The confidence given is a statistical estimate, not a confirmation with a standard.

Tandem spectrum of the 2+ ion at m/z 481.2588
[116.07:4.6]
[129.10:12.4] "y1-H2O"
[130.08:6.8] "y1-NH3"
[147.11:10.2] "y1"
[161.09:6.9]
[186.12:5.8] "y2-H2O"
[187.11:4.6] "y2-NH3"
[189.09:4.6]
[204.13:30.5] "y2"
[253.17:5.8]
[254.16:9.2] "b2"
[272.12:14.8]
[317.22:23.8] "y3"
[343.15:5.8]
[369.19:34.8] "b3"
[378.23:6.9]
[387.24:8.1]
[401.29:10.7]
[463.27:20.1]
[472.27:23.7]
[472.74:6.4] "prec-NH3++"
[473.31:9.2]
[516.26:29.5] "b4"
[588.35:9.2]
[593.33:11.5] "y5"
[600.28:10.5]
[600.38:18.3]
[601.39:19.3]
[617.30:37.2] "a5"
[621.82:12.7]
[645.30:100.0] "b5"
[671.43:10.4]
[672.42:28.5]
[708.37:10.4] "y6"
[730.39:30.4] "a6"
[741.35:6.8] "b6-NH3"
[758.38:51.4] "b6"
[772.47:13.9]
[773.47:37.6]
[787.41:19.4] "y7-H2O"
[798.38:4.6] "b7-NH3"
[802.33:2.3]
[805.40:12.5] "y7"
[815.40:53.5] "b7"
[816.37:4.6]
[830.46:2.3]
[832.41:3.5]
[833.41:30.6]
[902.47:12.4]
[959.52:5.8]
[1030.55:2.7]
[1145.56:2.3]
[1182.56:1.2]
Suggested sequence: RPDFELGK
Estimated probability: 99%
Close rivals: none close
Modified residues: none; Precursor mass error: +0.2 ppm; Intensity explained: 59%; Cleavages seen: 7 of 7

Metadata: Sample from Sus scrofa domesticus. Protein cleavage by trypsin. Analysis was carried out on TripleTOF 5600.